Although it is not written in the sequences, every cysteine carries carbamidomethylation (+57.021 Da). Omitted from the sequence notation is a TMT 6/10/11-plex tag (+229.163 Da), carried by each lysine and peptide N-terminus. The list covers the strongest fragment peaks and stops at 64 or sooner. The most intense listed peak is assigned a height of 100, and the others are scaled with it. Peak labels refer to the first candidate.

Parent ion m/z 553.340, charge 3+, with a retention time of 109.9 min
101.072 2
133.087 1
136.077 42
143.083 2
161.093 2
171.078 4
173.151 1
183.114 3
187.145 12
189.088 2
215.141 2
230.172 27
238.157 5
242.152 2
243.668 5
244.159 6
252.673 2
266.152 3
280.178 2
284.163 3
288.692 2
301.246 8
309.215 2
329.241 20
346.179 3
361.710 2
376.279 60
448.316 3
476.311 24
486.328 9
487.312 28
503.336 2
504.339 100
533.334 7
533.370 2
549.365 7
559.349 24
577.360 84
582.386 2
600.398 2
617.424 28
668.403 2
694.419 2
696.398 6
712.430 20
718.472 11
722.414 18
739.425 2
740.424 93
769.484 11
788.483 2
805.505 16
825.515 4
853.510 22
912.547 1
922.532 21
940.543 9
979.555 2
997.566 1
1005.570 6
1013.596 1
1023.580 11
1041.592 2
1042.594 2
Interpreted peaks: 376.279 is y1+ +K, 504.339 is y2+ +Q, 252.673 is y2++, 617.424 is y3+ +L, 309.215 is y3++, 718.472 is y4+ +T, 805.505 is y5+ +S, 329.241 is b1+ +V, 476.311 is b2+ +F, 577.360 is b3+ +T, 740.424 is b4+ +Y, 853.510 is b5+ +L, 940.543 is b6+ +S, 1041.592 is b7+ +T, 486.328 is y2-H2O+, 487.312 is y2-NH3+, 244.159 is y2-NH3++, 600.398 is y3-NH3+, 788.483 is y5-NH3+, 559.349 is b3-H2O+, 722.414 is b4-H2O+, 922.532 is b6-H2O+, 1023.580 is b7-H2O+, 301.246 is a1+, 448.316 is a2+, 549.365 is a3+, 712.430 is a4+, 825.515 is a5+, 912.547 is a6+, 1013.596 is a7+, 161.093 is ST-CO internal, 171.078 is ST-H2O internal, 187.145 is TL-CO internal, 189.088 is ST internal, 215.141 is TL internal, 242.152 is LQ internal, 101.072 is Imm-Q, 136.077 is Imm-Y, 230.172 is tag ion, 1042.594 is b7+ 13C
ID: VFTYLSTLQK
Match probability: 0.99
Elemental formula: C73[13C]8H130N14[15N]2O20; Calculated monoisotopic mass: 1656.9856 Da; Cleavages seen: 9 of 9; From protein: Methyl-accepting chemotaxis sensory transducer with Cache sensor (Dhaf_3311, B8G2H9); Residues: 116-125; Taxon: Desulfitobacterium hafniense; Precursor neutral mass: 1656.998 Da; Residues the ladder does not order: none

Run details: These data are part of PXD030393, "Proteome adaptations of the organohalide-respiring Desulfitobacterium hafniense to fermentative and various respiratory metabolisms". Sample: Desulfitobacterium hafniense DCB-2. Sample details: strain: DCB-2; material: cells; extract: OFF-Gel peptide fraction; fraction: 12. Cleavage enzyme: trypsin. The instrument in this experiment was Orbitrap Fusion Lumos; ions were fragmented by HCD.